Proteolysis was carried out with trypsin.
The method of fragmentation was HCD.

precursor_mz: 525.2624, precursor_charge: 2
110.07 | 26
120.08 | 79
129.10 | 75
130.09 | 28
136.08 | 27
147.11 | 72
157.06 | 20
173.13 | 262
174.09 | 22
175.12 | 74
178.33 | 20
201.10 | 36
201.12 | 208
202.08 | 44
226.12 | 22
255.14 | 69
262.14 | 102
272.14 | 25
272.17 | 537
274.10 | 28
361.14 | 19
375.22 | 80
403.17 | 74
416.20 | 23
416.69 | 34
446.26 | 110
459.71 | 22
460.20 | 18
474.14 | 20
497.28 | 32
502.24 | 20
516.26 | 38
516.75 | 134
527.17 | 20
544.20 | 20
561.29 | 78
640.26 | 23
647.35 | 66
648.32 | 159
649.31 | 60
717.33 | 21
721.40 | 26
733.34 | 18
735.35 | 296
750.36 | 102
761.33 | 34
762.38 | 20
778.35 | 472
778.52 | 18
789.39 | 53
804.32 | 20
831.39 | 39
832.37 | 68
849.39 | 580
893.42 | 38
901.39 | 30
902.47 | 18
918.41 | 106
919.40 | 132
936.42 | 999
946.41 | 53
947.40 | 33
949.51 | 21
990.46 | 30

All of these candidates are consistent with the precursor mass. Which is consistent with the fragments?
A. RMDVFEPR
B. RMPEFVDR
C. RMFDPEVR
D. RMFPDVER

Answer: A (RMDVFEPR). How many b and y ions match? 8 for A, 3 for B, 3 for C and 3 for D.

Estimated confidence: 0.99
Explained peaks: 120.08: imm. F | 175.12: y1+ | 255.14: y2-NH3+ | 272.17: y2+ | 403.17: b3+ | 516.26: p-H2O++ | 516.75: p-NH3++ | 647.35: y5+ | 649.31: b5+ | 750.36: a6+ | 761.33: b6-NH3+ | 762.38: y6+ | 778.35: b6+ | 893.42: y7+